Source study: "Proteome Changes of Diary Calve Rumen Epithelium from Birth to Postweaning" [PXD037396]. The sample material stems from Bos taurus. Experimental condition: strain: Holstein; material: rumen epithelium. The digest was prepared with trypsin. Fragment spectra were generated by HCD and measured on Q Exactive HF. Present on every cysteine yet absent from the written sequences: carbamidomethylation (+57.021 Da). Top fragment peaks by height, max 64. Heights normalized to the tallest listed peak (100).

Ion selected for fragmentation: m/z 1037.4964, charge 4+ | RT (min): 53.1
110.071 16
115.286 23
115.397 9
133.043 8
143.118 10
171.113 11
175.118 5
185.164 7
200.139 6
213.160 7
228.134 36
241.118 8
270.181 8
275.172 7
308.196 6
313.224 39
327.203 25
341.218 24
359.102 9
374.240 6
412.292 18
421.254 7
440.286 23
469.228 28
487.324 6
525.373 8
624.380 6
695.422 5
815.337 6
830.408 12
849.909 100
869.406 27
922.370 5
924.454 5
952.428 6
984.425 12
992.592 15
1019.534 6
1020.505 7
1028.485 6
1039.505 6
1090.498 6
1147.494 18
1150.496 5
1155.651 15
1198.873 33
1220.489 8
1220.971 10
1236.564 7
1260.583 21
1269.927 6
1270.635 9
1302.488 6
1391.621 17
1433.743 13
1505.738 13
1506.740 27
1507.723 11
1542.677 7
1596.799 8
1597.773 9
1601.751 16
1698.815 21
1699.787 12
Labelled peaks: y2 +QK (275.172), y3 +V (374.240), y4 +L (487.324), y5 +H (624.380), y6 +A (695.422), y9 +PSI (992.592), y10 +Y (1155.651), y12 +YD (1433.743), y13 +Y (1596.799), y30³⁺ (1198.873), y31³⁺ +L (1236.564), b2 +LG (171.113), b3 +G (228.134), b4 +I (341.218), b5 +V (440.286), a2 (143.118), a3 (200.139), a4 (313.224), a5 (412.292), int(GIV) (270.181), int(GGIV) (327.203), int(AHLV) (421.254), H immonium (110.071), C(cam) immonium (133.043)
Candidate sequences:
1. LGGIVLPNDGQCHLENDVYTMSHYYDYPSIAHLVQK, 0.90
Monoisotopic mass: 4145.9615 Da
Precursor error: -1.2 ppm
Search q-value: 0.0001
Protein's organism: Bos taurus
Precursor neutral mass: 4145.956 Da
Residues whose order the peaks leave open: L1-G2, P7-H23, Y25-D26, P28-I30, Q35-K36